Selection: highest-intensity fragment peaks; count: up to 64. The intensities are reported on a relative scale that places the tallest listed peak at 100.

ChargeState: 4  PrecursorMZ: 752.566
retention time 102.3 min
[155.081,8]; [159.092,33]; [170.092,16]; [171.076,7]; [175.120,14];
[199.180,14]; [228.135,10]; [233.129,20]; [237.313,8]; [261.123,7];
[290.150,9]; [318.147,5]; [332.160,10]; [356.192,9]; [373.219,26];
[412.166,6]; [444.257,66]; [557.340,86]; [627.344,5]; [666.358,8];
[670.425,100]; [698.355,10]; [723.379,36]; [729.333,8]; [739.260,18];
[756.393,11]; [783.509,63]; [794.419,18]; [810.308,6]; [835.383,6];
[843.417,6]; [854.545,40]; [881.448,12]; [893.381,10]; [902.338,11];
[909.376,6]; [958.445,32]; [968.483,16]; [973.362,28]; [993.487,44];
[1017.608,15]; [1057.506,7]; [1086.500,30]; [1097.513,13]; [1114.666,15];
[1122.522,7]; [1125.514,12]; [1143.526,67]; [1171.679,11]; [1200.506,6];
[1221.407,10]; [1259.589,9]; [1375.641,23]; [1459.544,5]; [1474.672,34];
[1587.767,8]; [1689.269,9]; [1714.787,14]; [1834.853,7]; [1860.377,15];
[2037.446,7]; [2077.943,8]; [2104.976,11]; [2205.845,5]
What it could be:
1) HPEAEDPSAEHPWC[+57.0215]AWDVC[+57.0215]EAWAEK (confidence 0.50)
Measured neutral mass: 3006.235 Da
Peak annotations:
| m/z | ion |
|---|---|
| 159.092 | Imm-W |
| 893.381 | y(7)+ |
| 1200.506 | b(11)+ |
Apparently also in the isolation window: IDRIEESDQGPYAIILAPTR/3 at m/z 753.07, with y(1)+ 175.120, y(3)+ 373.219, y(4)+ 444.257, y(5)+ 557.340, b(5)+ 627.344, y(6)+ 670.425, b(6)+ 756.393, y(7)+ 783.509, b(7)+ 843.417, y(8)+ 854.545, b(8)+ 958.445, y(9)+ 1017.608, b(9)+ 1086.500, y(10)+ 1114.666, b(10)+ 1143.526, y(11)+ 1171.679, b(13)+ 1474.672, b(14)+ 1587.767

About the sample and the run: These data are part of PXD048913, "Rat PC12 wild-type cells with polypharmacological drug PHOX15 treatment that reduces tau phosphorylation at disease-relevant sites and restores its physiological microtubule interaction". The analysed material came from Rattus norvegicus. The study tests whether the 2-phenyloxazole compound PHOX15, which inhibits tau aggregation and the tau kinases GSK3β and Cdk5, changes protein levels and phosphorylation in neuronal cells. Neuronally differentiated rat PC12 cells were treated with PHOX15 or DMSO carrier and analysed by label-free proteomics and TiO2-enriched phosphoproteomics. The protein sample was treated with trypsin for digestion. Instrument for these spectra: Q Exactive.